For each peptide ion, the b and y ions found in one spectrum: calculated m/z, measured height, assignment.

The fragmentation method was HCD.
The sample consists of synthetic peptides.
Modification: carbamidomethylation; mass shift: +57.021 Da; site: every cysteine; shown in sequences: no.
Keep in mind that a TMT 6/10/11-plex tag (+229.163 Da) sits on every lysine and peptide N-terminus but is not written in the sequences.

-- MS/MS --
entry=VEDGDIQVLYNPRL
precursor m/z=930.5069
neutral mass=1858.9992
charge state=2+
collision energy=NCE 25
1) mz:329.239 int:300 b1
2) mz:385.256 int:200 y3
3) mz:458.281 int:200 b2
4) mz:499.299 int:130 y4
5) mz:573.308 int:1000 b3
6) mz:630.330 int:30 b4
7) mz:662.362 int:130 y5
8) mz:745.357 int:830 b5
9) mz:775.446 int:150 y6
10) mz:858.441 int:130 b6
11) mz:864.960 int:270 b13++
12) mz:986.499 int:160 b7
13) mz:1002.573 int:120 y8
14) mz:1085.568 int:180 b8
15) mz:1115.657 int:570 y9
16) mz:1198.652 int:180 b9
17) mz:1287.706 int:600 y11
18) mz:1361.715 int:110 b10
19) mz:1402.733 int:110 y12
20) mz:1475.758 int:140 b11
21) mz:1531.775 int:140 y13

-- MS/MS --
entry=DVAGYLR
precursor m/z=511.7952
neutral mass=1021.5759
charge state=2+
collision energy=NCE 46
1) mz:175.119 int:820 y1
2) mz:288.203 int:70 y2
3) mz:345.197 int:620 b1
4) mz:444.266 int:360 b2
5) mz:451.266 int:30 y3
6) mz:508.288 int:60 y4
7) mz:515.303 int:410 b3
8) mz:572.324 int:1000 b4
9) mz:579.325 int:100 y5
10) mz:678.393 int:400 y6
11) mz:735.387 int:130 b5

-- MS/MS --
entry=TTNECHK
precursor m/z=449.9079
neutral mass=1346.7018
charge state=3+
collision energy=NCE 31
1) mz:257.171 int:670 y2++
2) mz:331.218 int:70 b1
3) mz:337.186 int:360 y3++
4) mz:376.276 int:1000 y1
5) mz:401.708 int:10 y4++
6) mz:432.266 int:150 b2
7) mz:458.729 int:30 y5++
8) mz:486.724 int:70 b6++
9) mz:509.253 int:50 y6++
10) mz:513.335 int:710 y2
11) mz:546.308 int:530 b3
12) mz:673.365 int:180 y3
13) mz:675.351 int:680 b4
14) mz:835.382 int:360 b5

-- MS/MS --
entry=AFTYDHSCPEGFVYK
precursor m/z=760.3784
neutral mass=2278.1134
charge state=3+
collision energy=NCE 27
1) mz:301.207 int:30 b1
2) mz:376.276 int:240 y1
3) mz:448.276 int:20 b2
4) mz:482.740 int:360 b6++
5) mz:526.256 int:500 b7++
6) mz:534.800 int:400 y7++
7) mz:539.339 int:600 y2
8) mz:549.323 int:40 b3
9) mz:606.271 int:1000 b8++
10) mz:614.815 int:200 y8++
11) mz:638.407 int:370 y3
12) mz:654.798 int:40 b9++
13) mz:658.331 int:30 y9++
14) mz:712.387 int:40 b4
15) mz:719.319 int:370 b10++
16) mz:726.861 int:160 y10++
17) mz:747.830 int:290 b11++
18) mz:785.476 int:180 y4
19) mz:821.364 int:240 b12++
20) mz:827.414 int:360 b5
21) mz:842.497 int:350 y5
22) mz:870.898 int:170 b13++
23) mz:952.430 int:30 b14++
24) mz:964.473 int:150 b6
25) mz:971.540 int:70 y6
26) mz:989.964 int:10 y14++
27) mz:1051.505 int:90 b7
28) mz:1068.593 int:720 y7
29) mz:1211.535 int:80 b8
30) mz:1228.623 int:90 y8
31) mz:1315.655 int:60 y9

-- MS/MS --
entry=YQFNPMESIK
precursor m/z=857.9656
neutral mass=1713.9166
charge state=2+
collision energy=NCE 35
1) mz:376.276 int:1000 y1
2) mz:393.234 int:330 b1
3) mz:489.360 int:120 y2
4) mz:521.292 int:370 b2
5) mz:576.392 int:210 y3
6) mz:668.361 int:200 b3
7) mz:782.403 int:420 b4
8) mz:836.475 int:90 y5
9) mz:879.456 int:30 b5
10) mz:933.528 int:570 y6
11) mz:1010.497 int:40 b6
12) mz:1047.571 int:70 y7
13) mz:1139.539 int:60 b7
14) mz:1194.639 int:60 y8
15) mz:1226.571 int:70 b8
16) mz:1322.698 int:40 y9
17) mz:1339.655 int:40 b9

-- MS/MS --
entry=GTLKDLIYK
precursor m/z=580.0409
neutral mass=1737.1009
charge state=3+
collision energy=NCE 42
1) mz:287.192 int:100 b1
2) mz:376.276 int:410 y1
3) mz:388.239 int:160 b2
4) mz:429.794 int:60 b4++
5) mz:487.308 int:1000 b5++
6) mz:501.323 int:100 b3
7) mz:539.339 int:440 y2
8) mz:543.850 int:290 b6++
9) mz:600.392 int:200 b7++
10) mz:619.400 int:40 y6++
11) mz:652.423 int:160 y3
12) mz:675.942 int:40 y7++
13) mz:681.924 int:50 b8++
14) mz:726.466 int:30 y8++
15) mz:765.507 int:210 y4
16) mz:880.534 int:80 y5
17) mz:973.608 int:70 b5
18) mz:1086.692 int:30 b6
19) mz:1199.776 int:20 b7

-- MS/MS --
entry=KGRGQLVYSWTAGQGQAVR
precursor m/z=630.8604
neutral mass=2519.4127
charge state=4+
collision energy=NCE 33
1) mz:175.119 int:326 y1
2) mz:274.187 int:76 y2
3) mz:294.218 int:33 b1++
4) mz:329.685 int:33 y6++
5) mz:345.224 int:174 y3
6) mz:358.196 int:22 y7++
7) mz:366.910 int:54 b6+++
8) mz:393.714 int:22 y8++
9) mz:399.933 int:141 b7+++
10) mz:400.779 int:11 b3++
11) mz:444.238 int:22 y9++
12) mz:454.287 int:207 b8+++
13) mz:473.283 int:109 y4
14) mz:483.298 int:402 b9+++
15) mz:493.319 int:22 b5++
16) mz:530.305 int:707 y5
17) mz:545.324 int:185 b10+++
18) mz:549.861 int:120 b6++
19) mz:579.007 int:174 b11+++
20) mz:599.395 int:370 b7++
21) mz:602.686 int:33 b12+++
22) mz:621.693 int:43 b13+++
23) mz:658.363 int:261 y6
24) mz:680.927 int:413 b8++
25) mz:715.385 int:946 y7
26) mz:724.443 int:1000 b9++
27) mz:786.422 int:772 y8
28) mz:817.483 int:239 b10++
29) mz:868.006 int:217 b11++
30) mz:887.469 int:348 y9
31) mz:903.525 int:65 b12++
32) mz:932.036 int:54 b13++
33) mz:1073.549 int:33 y10
34) mz:1160.581 int:22 y11